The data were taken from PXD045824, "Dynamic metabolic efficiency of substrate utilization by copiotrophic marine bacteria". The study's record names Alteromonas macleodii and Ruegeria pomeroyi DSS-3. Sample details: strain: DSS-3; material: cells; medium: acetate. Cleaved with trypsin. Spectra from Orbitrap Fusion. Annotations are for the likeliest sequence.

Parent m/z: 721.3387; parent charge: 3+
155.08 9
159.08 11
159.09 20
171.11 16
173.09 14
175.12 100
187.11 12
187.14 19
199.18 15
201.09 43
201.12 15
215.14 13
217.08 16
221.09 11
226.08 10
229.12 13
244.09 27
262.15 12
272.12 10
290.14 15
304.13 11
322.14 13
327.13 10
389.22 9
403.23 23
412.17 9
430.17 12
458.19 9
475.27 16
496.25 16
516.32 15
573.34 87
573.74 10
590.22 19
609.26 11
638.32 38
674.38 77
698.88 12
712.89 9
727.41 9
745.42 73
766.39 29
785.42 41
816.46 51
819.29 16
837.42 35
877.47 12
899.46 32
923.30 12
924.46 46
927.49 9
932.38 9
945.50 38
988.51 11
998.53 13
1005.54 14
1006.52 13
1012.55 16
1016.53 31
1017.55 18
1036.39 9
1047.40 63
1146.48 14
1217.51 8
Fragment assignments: 175.12: y1, 290.14: y2, 403.23: y3, 516.32: y4, 573.34: y5, 674.38: y6, 745.42: y7, 816.46: y8, 945.50: y9, 1016.53: y10, 217.08: b2, 590.22: b6, 819.29: b9, 932.38: b10, 1047.40: b11, 1146.48: b12, 1217.51: b13, 727.41: y7-H2O, 927.49: y9-H2O, 998.53: y10-H2O, 155.08: internal-AT-H2O, 159.08: internal-TG, 171.11: internal-VA, 173.09: internal-AT, 201.09: internal-AE, 201.12: internal-DI-CO, 229.12: internal-DI, 272.12: internal-AEA
Plausible peptides:
  TDMGGQGGDIDVAEAATGLIDR - 99%
Formula: C87H144N26O36S
Theoretical neutral mass: 2160.9957 Da
Precursor error: -0.7 ppm
Intensity explained: 57%
Species: Ruegeria pomeroyi
Order taken from the database: T1-D2, M3-Q6, G7-D9